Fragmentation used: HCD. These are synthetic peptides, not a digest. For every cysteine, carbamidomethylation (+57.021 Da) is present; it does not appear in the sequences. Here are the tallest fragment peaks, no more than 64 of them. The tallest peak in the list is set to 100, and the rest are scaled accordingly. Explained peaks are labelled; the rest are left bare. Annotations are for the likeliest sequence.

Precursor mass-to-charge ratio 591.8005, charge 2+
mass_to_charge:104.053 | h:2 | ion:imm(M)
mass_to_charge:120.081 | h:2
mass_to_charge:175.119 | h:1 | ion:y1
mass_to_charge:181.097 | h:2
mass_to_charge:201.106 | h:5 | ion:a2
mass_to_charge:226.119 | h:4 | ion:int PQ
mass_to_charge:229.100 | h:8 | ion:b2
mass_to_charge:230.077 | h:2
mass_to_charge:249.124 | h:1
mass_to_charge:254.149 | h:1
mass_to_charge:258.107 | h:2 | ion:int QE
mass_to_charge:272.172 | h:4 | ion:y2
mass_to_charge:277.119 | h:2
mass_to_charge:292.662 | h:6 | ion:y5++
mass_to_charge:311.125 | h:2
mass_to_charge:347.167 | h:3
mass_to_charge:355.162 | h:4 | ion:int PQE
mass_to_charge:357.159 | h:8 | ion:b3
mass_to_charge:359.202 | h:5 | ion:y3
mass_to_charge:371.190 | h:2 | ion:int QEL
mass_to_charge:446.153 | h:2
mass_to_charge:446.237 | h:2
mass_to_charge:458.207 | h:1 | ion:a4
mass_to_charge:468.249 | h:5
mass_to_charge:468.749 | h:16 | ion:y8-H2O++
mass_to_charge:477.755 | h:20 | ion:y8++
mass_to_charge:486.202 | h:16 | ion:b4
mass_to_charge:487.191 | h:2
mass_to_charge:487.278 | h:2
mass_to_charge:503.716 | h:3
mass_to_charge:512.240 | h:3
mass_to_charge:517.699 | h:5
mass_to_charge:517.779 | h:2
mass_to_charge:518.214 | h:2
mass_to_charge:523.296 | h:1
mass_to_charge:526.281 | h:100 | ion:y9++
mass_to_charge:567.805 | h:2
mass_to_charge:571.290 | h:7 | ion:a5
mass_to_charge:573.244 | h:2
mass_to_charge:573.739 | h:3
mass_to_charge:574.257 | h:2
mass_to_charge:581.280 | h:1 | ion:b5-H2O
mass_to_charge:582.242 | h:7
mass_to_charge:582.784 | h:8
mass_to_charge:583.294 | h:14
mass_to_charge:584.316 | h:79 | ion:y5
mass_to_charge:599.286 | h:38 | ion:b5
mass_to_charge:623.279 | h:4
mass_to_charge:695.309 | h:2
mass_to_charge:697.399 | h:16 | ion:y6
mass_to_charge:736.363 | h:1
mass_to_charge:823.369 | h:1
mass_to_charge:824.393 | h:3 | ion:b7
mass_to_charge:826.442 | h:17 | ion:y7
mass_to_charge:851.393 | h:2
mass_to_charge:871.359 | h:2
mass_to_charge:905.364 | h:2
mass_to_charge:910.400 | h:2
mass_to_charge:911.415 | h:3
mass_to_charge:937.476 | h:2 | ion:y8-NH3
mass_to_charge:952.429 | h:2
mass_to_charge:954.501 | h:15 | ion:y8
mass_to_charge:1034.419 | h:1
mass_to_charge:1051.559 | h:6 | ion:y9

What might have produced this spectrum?
MPQELPQSPR (99%)